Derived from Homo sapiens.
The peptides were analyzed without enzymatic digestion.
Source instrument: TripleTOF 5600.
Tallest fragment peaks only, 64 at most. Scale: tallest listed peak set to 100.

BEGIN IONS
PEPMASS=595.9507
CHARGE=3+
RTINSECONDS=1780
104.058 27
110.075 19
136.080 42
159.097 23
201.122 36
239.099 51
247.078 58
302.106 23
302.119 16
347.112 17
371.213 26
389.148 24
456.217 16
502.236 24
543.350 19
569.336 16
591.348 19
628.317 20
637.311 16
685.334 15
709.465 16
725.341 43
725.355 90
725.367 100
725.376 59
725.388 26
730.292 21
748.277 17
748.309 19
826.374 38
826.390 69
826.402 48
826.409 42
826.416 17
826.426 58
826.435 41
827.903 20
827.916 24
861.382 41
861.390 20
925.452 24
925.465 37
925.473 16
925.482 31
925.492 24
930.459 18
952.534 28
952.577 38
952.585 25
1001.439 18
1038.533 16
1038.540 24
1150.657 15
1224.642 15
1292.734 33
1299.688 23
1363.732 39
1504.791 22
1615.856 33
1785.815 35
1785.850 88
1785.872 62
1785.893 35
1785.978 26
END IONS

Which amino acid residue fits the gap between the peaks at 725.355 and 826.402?
That is a gap of 101.047, so it matches threonine (T) (residue mass 101.048).

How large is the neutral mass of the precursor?
First m/z − 1.00728, then × 3: 1784.830 Da.

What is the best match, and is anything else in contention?
MDLSDWLVTPQESHK
Probability: 99%

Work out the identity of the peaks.
247.078 b2, 628.317 y5, 725.355 y6, 730.292 b6-H2O, 748.309 b6, 826.402 y7, 827.903 y14^2+, 861.382 b7, 925.473 y8, 1038.540 y9, 1224.642 y10, 1785.850 precursor